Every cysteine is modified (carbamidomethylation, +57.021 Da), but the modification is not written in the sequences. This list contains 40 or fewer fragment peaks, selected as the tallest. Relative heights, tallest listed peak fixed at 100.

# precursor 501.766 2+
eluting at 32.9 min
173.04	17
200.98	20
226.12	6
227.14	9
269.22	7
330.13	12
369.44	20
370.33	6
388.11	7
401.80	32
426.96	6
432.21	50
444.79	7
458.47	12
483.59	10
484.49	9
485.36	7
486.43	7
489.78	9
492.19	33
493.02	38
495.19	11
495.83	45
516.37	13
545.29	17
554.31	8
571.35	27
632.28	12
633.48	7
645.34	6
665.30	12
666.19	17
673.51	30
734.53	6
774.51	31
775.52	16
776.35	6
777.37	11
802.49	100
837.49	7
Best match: SLEQIYLH, secure, 99%
Modified residues: none; Share of listed intensity explained: 53%; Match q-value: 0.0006; Precursor neutral mass: 1001.517 Da; Residues the ladder does not order: S1-L2, L7-H8
Interpreted peaks: 269.22 y2; 432.21 y3; 545.29 y4; 673.51 y5; 802.49 y6; 401.80 y6^2+; 200.98 b2; 330.13 b3; 571.35 b5; 734.53 b6; 554.31 b5-NH3; 173.04 a2; 458.47 y7^2+ or b4; 493.02 p-H2O^2+

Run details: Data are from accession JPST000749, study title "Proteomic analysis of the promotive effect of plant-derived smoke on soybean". Proteins were digested with trypsin. For these measurements the instrument was LTQ Orbitrap. Expect fragment mass errors of up to 0.5 m/z.